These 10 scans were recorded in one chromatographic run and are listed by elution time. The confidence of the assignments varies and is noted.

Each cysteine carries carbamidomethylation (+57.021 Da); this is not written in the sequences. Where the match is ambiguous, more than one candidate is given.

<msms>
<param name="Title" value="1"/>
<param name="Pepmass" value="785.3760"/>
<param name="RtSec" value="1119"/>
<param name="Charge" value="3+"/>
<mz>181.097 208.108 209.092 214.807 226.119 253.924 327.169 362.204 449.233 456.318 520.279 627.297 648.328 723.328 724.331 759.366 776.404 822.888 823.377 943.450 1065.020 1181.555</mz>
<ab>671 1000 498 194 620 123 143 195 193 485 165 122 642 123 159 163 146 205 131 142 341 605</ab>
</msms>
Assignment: QPPQTGTPTHQGGYQQGAASSQK
P(correct): 90%
Ions assigned: y3 = 362.204 | y4 = 449.233 | y5 = 520.279 | y7 = 648.328 | y8 = 776.404 | y12 = 1181.555 | y16++ = 822.888 | y21++ = 1065.020 | b2 = 226.119 | y8-NH3 = 759.366 | y19-H2O++ = 943.450 | b2-H2O = 208.108 | b2-NH3 = 209.092 | int(PQT) = 327.169

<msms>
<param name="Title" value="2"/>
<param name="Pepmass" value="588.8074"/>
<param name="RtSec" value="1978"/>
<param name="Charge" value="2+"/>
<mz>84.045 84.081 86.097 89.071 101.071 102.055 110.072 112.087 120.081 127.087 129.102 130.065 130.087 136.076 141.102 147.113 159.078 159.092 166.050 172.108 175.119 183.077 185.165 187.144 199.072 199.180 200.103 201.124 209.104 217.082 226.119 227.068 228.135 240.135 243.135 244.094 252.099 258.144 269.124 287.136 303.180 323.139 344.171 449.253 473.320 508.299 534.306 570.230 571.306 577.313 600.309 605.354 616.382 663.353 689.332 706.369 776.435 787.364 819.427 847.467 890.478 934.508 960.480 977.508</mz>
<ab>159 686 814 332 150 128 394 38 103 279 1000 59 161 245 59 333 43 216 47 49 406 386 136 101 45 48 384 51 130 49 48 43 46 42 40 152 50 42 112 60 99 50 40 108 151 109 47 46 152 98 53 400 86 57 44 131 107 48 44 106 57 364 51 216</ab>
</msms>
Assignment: AQSALEQK(carb)MK
P(correct): 90%
Ions assigned: y1 = 147.113 | y3 = 449.253 | y4 = 577.313 | y7 = 890.478 | y8 = 977.508 | b2 = 200.103 | b3 = 287.136 | y1-H2O = 129.102 | y1-NH3 = 130.087 | y5-NH3 = 689.332 | y8-NH3 = 960.480 | b2-NH3 = 183.077 | b3-H2O = 269.124 | a2 = 172.108 | imm E-H2O = 84.045 | imm K-NH3 = 84.081 | imm L/I = 86.097 | imm Q = 101.071 | imm E = 102.055

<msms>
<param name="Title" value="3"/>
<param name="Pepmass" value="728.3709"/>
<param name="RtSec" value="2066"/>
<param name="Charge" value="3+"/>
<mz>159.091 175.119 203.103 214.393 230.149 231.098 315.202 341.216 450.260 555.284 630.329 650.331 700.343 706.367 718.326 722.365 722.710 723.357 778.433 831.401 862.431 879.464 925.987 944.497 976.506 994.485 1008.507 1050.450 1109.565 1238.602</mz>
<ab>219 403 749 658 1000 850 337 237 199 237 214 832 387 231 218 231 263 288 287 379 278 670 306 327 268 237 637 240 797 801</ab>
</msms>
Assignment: TETKEEIIETETKAETTTK isolated at M+1
P(correct): 99%
Ions assigned: y4 = 450.260 | y6 = 650.331 | y7 = 778.433 | y8 = 879.464 | y9 = 1008.507 | y10 = 1109.565 | y10++ = 555.284 | y11 = 1238.602 | y16++ = 925.987 | y17++ = 976.506 | b2 = 231.098 | b6 = 718.326 | b7 = 831.401 | b8 = 944.497 | y2-H2O = 230.149 | a2 = 203.103 | prec-NH3+++ = 722.365

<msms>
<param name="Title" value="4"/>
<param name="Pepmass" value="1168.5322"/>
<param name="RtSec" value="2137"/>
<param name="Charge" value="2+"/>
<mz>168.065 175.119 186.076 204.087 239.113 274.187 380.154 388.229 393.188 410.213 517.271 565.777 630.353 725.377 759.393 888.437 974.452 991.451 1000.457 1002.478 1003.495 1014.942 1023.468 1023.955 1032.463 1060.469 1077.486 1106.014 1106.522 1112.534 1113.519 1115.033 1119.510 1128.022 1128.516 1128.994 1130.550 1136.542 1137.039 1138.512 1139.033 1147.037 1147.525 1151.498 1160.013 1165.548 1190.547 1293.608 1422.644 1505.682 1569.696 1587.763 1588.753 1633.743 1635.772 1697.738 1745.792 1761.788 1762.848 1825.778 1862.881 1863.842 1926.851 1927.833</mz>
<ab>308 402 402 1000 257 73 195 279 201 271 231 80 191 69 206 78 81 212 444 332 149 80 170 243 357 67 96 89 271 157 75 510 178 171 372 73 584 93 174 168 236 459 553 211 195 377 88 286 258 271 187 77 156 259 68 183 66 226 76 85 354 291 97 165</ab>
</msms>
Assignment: TK(carb)HTQQM(ox)EQYNEELENVR
P(correct): 55%
Alternatives: (carb)-TKHTQQM(ox)EQYNEELENVR (confidence 35%)
Ions assigned (best match): y1 = 175.119 | y2 = 274.187 | y3 = 388.229 | y4 = 517.271 | y5 = 630.353 | y6 = 759.393 | y7 = 888.437 | y8 = 1002.478 | y9 = 1165.548 | y10 = 1293.608 | y11 = 1422.644 | y12 = 1569.696 | y13 = 1697.738 | y14 = 1825.778 | y15 = 1926.851 | y16++ = 1032.463 | b3 = 410.213 | y9-H2O = 1147.525 | y12-CH4SO = 1505.682 | y13-CH4SO = 1633.743 | y14-CH4SO = 1761.788 | y16-CH4SO++ = 1000.457 | y16-H2O++ = 1023.468 | y16-NH3++ = 1023.955 | b3-NH3 = 393.188 | prec-NH3++ = 1160.013

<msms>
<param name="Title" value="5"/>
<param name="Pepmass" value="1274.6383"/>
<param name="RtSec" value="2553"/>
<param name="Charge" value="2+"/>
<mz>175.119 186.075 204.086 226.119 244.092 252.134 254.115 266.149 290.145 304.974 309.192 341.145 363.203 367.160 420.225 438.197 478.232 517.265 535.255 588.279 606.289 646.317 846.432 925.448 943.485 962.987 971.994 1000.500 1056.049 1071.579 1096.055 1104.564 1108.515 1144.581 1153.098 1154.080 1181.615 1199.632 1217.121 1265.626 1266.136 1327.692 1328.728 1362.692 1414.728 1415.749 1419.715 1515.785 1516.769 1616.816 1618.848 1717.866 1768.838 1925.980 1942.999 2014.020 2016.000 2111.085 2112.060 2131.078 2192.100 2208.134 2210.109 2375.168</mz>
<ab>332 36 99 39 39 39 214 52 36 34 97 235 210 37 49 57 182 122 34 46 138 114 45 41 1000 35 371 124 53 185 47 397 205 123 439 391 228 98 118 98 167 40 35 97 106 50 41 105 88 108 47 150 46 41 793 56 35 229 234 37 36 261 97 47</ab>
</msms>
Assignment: DAGPPPAPQTTTSQQKPSLENIDR
P(correct): 75%
Ions assigned: y1 = 175.119 | y2 = 290.145 | y4 = 517.265 | y5 = 646.317 | y7 = 846.432 | y8 = 943.485 | y9 = 1071.579 | y10 = 1199.632 | y11 = 1327.692 | y12 = 1414.728 | y13 = 1515.785 | y14 = 1616.816 | y15 = 1717.866 | y17 = 1942.999 | y17++ = 971.994 | y18 = 2014.020 | y19 = 2111.085 | y19++ = 1056.049 | y20 = 2208.134 | y20++ = 1104.564 | y21++ = 1153.098 | y22++ = 1181.615 | y23++ = 1217.121 | b3 = 244.092 | b4 = 341.145 | b5 = 438.197 | b6 = 535.255 | b7 = 606.289 | y17-NH3 = 1925.980 | y17-H2O++ = 962.987 | y20-NH3++ = 1096.055 | y21-NH3++ = 1144.581 | b7-H2O = 588.279 | prec-H2O++ = 1265.626 | prec-NH3++ = 1266.136 | int(PQ) = 226.119 | int(GPP) = 252.134 | int(PPA) = 266.149 | int(PPPA) = 363.203

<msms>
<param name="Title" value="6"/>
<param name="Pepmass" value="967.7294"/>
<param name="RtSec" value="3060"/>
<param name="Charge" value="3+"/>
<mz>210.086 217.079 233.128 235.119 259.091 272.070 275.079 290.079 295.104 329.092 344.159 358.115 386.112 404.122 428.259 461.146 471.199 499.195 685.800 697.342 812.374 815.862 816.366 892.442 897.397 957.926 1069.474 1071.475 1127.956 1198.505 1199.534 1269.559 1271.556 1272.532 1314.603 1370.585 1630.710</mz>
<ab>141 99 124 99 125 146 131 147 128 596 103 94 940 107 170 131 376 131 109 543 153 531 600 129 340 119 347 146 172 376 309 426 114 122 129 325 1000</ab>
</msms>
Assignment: ECGGLESEEDYPYTAEQEDSCRFK isolated at M+2
P(correct): 90%
Ions assigned: y5 = 697.342 | y6 = 812.374 | y8 = 1069.474 | y9 = 1198.505 | y10 = 1269.559 | y11 = 1370.585 | y11++ = 685.800 | y13 = 1630.710 | y13++ = 815.862 | y14++ = 897.397 | b2 = 290.079 | b4 = 404.122 | b2-H2O = 272.070 | b3-H2O = 329.092 | b4-H2O = 386.112 | b5-H2O = 499.195 | int(ES) = 217.079 | int(EE) = 259.091 | int(CGG) = 275.079 | int(SEED) = 461.146 | y13++ isotope = 816.366

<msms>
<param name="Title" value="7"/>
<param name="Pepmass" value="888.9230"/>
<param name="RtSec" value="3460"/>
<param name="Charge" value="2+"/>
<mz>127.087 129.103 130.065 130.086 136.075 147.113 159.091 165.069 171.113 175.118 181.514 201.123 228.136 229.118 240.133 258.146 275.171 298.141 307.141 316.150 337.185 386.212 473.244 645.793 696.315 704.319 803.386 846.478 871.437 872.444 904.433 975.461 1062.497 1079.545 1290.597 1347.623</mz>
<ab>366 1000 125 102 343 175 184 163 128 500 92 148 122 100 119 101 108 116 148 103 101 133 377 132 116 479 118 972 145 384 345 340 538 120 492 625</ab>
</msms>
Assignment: LDSLGPMSATVCAPNSR isolated at M+1
P(correct): 99%
Ions assigned: y1 = 175.118 | y4 = 473.244 | y6 = 704.319 | y7 = 803.386 | y8 = 904.433 | y9 = 975.461 | y10 = 1062.497 | y12 = 1290.597 | y12++ = 645.793 | y13 = 1347.623 | b2 = 229.118 | b3 = 316.150 | b3-H2O = 298.141 | a2 = 201.123 | int(LG) = 171.113 | int(SLG-H2O) = 240.133 | int(SLG) = 258.146

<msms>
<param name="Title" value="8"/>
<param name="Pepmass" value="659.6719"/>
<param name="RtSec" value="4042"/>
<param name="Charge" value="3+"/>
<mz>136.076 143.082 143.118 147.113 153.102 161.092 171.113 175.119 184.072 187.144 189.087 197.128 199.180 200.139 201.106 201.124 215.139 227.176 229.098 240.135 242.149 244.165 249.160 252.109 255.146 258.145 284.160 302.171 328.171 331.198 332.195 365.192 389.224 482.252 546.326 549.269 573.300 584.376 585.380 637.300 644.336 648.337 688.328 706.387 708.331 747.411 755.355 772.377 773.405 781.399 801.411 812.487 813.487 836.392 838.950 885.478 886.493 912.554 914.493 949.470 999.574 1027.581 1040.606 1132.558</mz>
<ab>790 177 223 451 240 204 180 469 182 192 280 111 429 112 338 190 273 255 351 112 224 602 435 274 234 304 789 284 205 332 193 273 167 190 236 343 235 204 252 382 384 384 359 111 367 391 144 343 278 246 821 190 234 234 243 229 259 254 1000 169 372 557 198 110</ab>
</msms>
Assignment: STIAPMVQCAK(carb)VVSMSPK
P(correct): 40%
Ions assigned: y1 = 147.113 | y2 = 244.165 | y3 = 331.198 | y5 = 549.269 | y6 = 648.337 | y7 = 747.411 | b2 = 189.087 | b3 = 302.171 | y10-NH3 = 1132.558 | b3-H2O = 284.160 | a2 = 161.092 | int(PMV) = 328.171

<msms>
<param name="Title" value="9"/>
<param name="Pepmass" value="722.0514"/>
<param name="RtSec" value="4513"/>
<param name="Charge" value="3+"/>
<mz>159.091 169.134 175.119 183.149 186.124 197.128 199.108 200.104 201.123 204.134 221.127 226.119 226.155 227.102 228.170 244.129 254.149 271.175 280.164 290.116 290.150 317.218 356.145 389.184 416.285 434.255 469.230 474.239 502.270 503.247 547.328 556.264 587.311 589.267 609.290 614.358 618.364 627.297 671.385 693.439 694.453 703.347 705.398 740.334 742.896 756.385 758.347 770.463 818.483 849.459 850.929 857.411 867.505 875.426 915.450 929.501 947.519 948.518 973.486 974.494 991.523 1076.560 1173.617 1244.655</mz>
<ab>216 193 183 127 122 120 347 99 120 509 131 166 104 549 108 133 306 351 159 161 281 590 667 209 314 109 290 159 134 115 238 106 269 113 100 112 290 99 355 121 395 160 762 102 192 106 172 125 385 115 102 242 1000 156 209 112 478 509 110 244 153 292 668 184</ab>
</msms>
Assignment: VK(carb)GTDKTFAPEEISAMVLGK
P(correct): 85%
Ions assigned: y2 = 204.134 | y3 = 317.218 | y4 = 416.285 | y5 = 547.328 | y6 = 618.364 | y7 = 705.398 | y8 = 818.483 | y9 = 947.519 | y10 = 1076.560 | y11 = 1173.617 | y11++ = 587.311 | y12 = 1244.655 | b2 = 271.175 | b9 = 991.523 | y2-H2O = 186.124 | y9-H2O = 929.501 | b2-NH3 = 254.149 | b7-NH3 = 756.385 | b9-NH3 = 974.494 | b17-H2O++ = 915.450 | int(PE-CO) = 199.108 | int(IS) = 201.123 | int(PE) = 227.102 | int(DK) = 244.129 | int(SAM) = 290.116 | int(PEE) = 356.145 | int(SAMV) = 389.184 | int(PEEI) = 469.230 | int(PEEIS) = 556.264 | int(PEEISA) = 627.297 | y9 isotope = 948.518

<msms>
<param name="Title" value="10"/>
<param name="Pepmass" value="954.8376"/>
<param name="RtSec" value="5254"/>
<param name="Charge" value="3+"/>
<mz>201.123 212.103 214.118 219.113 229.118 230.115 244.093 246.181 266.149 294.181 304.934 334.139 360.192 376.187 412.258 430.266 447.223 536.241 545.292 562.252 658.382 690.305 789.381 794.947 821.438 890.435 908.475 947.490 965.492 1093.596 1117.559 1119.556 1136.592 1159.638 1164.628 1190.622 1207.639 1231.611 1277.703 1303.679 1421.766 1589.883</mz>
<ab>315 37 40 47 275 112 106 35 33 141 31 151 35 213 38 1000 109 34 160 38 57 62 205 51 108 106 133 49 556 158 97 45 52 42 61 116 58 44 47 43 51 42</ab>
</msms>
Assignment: DIFADQVTQVNPLTLAK(carb)GSYLDPSVK
P(correct): 90%
Ions assigned: y2 = 246.181 | y4 = 430.266 | y5 = 545.292 | y6 = 658.382 | y7 = 821.438 | y8 = 908.475 | y9 = 965.492 | y10 = 1136.592 | y11 = 1207.639 | y13 = 1421.766 | b2 = 229.118 | b3 = 376.187 | b4 = 447.223 | b5 = 562.252 | b6 = 690.305 | b7 = 789.381 | b8 = 890.435 | b10 = 1117.559 | b11 = 1231.611 | y4-H2O = 412.258 | y9-H2O = 947.490 | y10-NH3 = 1119.556 | y11-NH3 = 1190.622 | y12-NH3 = 1303.679 | a2 = 201.123 | int(NP) = 212.103 | int(VN) = 214.118 | int(FA) = 219.113 | int(TQ) = 230.115 | int(DQ) = 244.093 | int(FAD) = 334.139

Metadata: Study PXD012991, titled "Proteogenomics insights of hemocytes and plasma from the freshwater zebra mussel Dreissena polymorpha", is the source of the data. The material is from Dreissena polymorpha. Protease: trypsin. Analysis was carried out on Q Exactive.